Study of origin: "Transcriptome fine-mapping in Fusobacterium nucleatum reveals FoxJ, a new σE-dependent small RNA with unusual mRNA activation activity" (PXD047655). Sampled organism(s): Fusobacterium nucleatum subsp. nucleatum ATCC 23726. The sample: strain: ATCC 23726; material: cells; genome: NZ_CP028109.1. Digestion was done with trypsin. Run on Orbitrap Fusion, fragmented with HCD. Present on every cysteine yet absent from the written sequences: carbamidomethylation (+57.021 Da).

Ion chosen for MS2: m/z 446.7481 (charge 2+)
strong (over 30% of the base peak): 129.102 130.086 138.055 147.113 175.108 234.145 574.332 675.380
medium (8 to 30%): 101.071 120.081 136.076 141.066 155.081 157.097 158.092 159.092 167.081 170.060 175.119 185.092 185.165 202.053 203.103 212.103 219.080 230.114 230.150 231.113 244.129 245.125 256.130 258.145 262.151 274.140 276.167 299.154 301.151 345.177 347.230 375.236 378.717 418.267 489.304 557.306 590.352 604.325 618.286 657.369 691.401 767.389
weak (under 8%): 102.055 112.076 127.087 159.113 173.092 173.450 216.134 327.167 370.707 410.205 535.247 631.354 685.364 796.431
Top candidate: PNSFATKK - long shot, 35%
Observed mass: 891.482 Da
Fragment matches:
* 120.081 = F immonium
* 129.102 = y1-H2O
* 130.086 = y1-NH3
* 147.113 = y1
* 212.103 = b2
* 618.286 = b6